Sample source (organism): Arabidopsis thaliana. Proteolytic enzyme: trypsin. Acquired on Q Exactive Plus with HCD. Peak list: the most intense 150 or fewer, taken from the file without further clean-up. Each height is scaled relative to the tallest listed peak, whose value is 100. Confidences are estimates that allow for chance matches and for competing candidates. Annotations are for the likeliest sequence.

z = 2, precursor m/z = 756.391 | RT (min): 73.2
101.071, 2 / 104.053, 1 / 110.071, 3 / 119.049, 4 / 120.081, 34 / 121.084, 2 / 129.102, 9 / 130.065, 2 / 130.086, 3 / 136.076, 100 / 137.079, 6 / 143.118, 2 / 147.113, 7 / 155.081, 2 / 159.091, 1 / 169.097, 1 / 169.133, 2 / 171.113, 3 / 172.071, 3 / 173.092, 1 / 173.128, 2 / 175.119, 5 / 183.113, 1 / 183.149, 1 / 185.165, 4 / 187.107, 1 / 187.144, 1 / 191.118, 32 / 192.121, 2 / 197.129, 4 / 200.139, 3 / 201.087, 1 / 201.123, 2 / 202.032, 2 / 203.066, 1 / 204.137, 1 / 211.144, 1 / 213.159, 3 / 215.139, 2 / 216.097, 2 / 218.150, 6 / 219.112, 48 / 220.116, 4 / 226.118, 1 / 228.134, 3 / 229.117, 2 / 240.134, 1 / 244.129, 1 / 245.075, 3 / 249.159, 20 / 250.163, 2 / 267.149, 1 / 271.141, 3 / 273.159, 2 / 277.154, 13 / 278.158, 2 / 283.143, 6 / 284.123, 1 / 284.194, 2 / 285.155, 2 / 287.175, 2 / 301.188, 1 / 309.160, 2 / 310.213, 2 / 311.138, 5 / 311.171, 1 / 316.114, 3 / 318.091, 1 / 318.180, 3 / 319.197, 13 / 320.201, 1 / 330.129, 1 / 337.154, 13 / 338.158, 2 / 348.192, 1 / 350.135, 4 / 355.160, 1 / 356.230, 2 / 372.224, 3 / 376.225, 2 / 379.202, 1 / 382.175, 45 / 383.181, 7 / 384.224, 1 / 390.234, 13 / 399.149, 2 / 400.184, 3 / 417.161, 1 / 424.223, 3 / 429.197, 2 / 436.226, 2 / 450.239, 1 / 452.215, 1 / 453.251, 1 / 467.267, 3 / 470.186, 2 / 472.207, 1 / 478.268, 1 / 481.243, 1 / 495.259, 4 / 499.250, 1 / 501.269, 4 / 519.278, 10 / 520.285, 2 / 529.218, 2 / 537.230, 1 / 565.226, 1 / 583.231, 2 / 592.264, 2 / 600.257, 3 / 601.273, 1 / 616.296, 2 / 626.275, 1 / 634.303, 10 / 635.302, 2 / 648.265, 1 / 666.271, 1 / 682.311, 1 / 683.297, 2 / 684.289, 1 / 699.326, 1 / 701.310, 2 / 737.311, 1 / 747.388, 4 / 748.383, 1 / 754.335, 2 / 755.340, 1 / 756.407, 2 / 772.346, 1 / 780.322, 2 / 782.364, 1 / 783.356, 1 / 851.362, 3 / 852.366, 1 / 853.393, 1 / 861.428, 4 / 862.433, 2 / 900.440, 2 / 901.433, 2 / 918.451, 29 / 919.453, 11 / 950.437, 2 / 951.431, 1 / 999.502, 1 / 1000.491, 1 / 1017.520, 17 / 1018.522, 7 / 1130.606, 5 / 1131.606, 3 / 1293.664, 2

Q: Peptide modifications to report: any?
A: No reportable modification.

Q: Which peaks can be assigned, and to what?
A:
  147.11 y(1) +K
  218.15 y(2) +A
  319.20 y(3) +T
  390.23 y(4) +A
  519.28 y(5) +E
  634.30 y(6) +D
  747.39 y(7) +I
  861.43 y(8) +N
  918.45 y(9) +G
  1017.52 y(10) +V
  1130.61 y(11) +L
  1293.66 y(12) +Y
  219.11 b(2) +AF
  382.18 b(3) +Y
  495.26 b(4) +L
  129.10 y(1)-H2O
  130.09 y(1)-NH3
  200.14 y(2)-H2O
  201.12 y(2)-NH3
  301.19 y(3)-H2O
  372.22 y(4)-H2O
  501.27 y(5)-H2O
  616.30 y(6)-H2O
  900.44 y(9)-H2O
  999.50 y(10)-H2O
  1000.49 y(10)-NH3
  191.12 a(2)
  467.27 a(4)
  155.08 int AT-H2O
  172.07 int GN
  173.09 int AT
  185.17 int LV-CO
  201.09 int EA
  213.16 int LV
  226.12 int ATA-H2O
  228.13 int NI
  229.12 int ID
  244.13 int ATA
  245.08 int DE
  249.16 int YL-CO
  271.14 int VGN
  277.15 int YL
  283.14 int FY-CO
  285.16 int GNI
  311.14 int FY
  316.11 int DEA
  376.23 int YLV
  384.22 int LVGN
  400.18 int GNID
  417.16 int DEAT
  424.22 int FYL
  429.20 int IDEA
  472.21 int NIDE
  120.08 imm F
  136.08 imm Y
  121.08 imm F iso1
  137.08 imm Y iso1
  192.12 a(2) iso1
  220.12 b(2) iso1
  250.16 int YL-CO iso1
  278.16 int YL iso1
  320.20 y(3) iso1
  383.18 b(3) iso1
  520.29 y(5) iso1
  635.30 y(6) iso1
  862.43 y(8) iso1
  919.45 y(9) iso1
  1018.52 y(10) iso1
  1131.61 y(11) iso1

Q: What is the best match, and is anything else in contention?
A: {"AFYLVGNIDEATAK": "very strong, 99%"}

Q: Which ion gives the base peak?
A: Assignment for m/z 136.076: imm Y, i.e. the immonium ion of tyrosine.

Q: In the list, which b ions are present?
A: b2, b3 and b4.